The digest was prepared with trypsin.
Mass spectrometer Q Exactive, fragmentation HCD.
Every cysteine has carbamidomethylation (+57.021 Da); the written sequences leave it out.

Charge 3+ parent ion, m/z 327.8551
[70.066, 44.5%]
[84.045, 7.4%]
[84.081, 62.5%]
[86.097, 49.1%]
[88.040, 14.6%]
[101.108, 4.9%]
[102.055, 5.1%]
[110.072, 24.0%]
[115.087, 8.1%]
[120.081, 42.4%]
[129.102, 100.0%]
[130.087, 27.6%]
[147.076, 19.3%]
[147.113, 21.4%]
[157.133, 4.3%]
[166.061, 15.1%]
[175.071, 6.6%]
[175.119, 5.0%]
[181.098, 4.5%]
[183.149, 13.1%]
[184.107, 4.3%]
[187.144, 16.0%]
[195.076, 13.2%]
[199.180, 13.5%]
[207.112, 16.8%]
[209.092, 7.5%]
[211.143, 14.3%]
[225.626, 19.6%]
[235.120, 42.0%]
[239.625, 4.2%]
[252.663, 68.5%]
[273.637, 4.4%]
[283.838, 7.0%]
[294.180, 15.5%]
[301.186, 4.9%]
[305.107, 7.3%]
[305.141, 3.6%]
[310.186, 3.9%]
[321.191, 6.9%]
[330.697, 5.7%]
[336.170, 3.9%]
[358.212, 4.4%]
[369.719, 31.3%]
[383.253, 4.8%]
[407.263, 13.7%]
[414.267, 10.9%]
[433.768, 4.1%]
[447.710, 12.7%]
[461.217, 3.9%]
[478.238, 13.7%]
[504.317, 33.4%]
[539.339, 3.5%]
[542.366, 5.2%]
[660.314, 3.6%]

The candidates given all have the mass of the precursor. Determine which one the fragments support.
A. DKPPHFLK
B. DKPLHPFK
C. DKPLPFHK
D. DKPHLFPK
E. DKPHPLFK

Answer: E (DKPHPLFK).

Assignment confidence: almost certain, 99%
Labelled peaks: 147.113 is y1, 294.180 is y2, 407.263 is y3, 504.317 is y4, 252.663 is y4(2+), 321.191 is y5(2+), 369.719 is y6(2+), 433.768 is y7(2+), 478.238 is b4, 239.625 is b4(2+), 129.102 is y1-18, 130.087 is y1-17, 461.217 is b4-17, 88.040 is a1, 183.149 is internal-PL-28, 211.143 is internal-PL, 235.120 is internal-PH, 358.212 is internal-PLF, 70.066 is Imm-P, 84.081 is Imm-K-17, 86.097 is Imm-L/I, 101.108 is Imm-K, 110.072 is Imm-H, 120.081 is Imm-F